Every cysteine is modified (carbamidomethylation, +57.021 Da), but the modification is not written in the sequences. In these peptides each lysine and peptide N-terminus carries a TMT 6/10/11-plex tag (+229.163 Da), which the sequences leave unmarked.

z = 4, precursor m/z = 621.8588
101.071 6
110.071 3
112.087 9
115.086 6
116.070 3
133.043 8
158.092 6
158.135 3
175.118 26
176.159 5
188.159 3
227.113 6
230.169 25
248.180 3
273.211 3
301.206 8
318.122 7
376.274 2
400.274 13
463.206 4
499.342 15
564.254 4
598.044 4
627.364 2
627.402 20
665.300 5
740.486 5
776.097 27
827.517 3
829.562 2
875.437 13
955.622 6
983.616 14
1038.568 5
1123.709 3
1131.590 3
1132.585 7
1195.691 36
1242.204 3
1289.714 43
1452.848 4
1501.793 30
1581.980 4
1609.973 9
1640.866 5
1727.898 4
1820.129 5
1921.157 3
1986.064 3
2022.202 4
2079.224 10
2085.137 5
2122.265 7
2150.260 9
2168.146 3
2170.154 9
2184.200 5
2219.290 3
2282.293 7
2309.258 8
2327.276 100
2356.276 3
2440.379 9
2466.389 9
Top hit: AVVQISRPDGKPLTTGACR (prob. 99%)
Formula: C101[13C]8H188N30[15N]2O31S | Calculated mass: 2483.4048 Da | Share of listed intensity explained: 61% | Bond coverage: 15 of 18 | From protein: Laminin subunit beta-1 (NEMVEDRAFT_v1g187372, A7S9X8) | Organism: Nematostella vectensis
Explained peaks:
101.071 6 imm(Q)
110.071 3 unassigned
112.087 9 imm(R-NH3)
115.086 6 unassigned
116.070 3 unassigned
133.043 8 imm(C(cam))
158.092 6 y1-NH3
158.135 3 unassigned
175.118 26 y1
176.159 5 unassigned
188.159 3 unassigned
227.113 6 unassigned
230.169 25 whole tag
248.180 3 unassigned
273.211 3 a1
301.206 8 b1
318.122 7 y2-NH3
376.274 2 unassigned
400.274 13 b2
463.206 4 y4
499.342 15 b3
564.254 4 y5
598.044 4 unassigned
627.364 2 internal-PDGK
627.402 20 b4
665.300 5 y6
740.486 5 b5
776.097 27 unassigned
827.517 3 b6
829.562 2 unassigned
875.437 13 y8
955.622 6 a7
983.616 14 b7
1038.568 5 unassigned
1123.709 3 unassigned
1131.590 3 unassigned
1132.585 7 unassigned
1195.691 36 b9
1242.204 3 unassigned
1289.714 43 y10
1452.848 4 unassigned
1501.793 30 y12
1581.980 4 a11
1609.973 9 b11
1640.866 5 y13-NH3
1727.898 4 y14-NH3
1820.129 5 unassigned
1921.157 3 b14
1986.064 3 y16
2022.202 4 b15
2079.224 10 b16
2085.137 5 y17
2122.265 7 a17
2150.260 9 b17
2168.146 3 unassigned
2170.154 9 unassigned
2184.200 5 y18
2219.290 3 unassigned
2282.293 7 unassigned
2309.258 8 unassigned
2327.276 100 unassigned
2356.276 3 unassigned
2440.379 9 unassigned
2466.389 9 unassigned

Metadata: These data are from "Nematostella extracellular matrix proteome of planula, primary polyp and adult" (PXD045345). This one is from Nematostella vectensis. Sample details: material: decellularized mesoglea (extracellular matrix). For digestion, trypsin was used. Spectra were acquired on Q Exactive.